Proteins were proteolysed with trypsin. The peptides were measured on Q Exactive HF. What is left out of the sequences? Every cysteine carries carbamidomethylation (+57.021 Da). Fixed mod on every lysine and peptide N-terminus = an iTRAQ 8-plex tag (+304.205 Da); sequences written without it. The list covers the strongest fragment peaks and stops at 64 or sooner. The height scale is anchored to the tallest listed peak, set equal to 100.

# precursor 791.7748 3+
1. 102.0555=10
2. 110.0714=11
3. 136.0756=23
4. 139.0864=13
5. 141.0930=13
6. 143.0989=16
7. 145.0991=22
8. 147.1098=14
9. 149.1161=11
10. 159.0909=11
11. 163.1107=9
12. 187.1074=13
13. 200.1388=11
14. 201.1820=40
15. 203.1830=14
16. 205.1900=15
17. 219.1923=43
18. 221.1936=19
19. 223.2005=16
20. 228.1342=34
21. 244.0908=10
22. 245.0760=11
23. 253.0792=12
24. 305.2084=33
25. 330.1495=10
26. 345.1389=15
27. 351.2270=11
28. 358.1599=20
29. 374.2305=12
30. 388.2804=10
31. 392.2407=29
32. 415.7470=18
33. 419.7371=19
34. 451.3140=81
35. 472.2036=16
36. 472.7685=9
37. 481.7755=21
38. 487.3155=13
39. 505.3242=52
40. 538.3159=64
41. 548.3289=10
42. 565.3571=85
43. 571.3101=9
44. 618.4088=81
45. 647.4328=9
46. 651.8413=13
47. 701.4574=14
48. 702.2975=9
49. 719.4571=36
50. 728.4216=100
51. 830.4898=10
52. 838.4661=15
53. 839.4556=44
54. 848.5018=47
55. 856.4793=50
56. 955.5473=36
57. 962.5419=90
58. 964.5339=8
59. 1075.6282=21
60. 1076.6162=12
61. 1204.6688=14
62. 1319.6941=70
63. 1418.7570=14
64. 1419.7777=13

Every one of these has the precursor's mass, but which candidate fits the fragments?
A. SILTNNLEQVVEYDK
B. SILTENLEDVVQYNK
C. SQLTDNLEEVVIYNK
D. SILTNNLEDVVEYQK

SILTENLEDVVQYNK, labeled B. The matched b and y ions number 5 for A, 15 for B, 4 for C and 5 for D.

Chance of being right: 0.99
Assigned peaks:
451.3140 → y1 +K
565.3571 → y2 +N
728.4216 → y3 +Y
856.4793 → y4 +Q
955.5473 → y5 +V
392.2407 → b1 +S
505.3242 → b2 +I
618.4088 → b3 +L
719.4571 → b4 +T
848.5018 → b5 +E
962.5419 → b6 +N
1075.6282 → b7 +L
1204.6688 → b8 +E
1319.6941 → b9 +D
1418.7570 → b10 +V
548.3289 → y2-17
838.4661 → y4-18
839.4556 → y4-17
487.3155 → b2-18
701.4574 → b4-18
830.4898 → b5-18
200.1388 → internal-NL-28
228.1342 → internal-NL
244.0908 → internal-EN
245.0760 → internal-ED
345.1389 → internal-TEN
358.1599 → internal-LED
472.2036 → internal-NLED
102.0555 → E immonium
136.0756 → Y immonium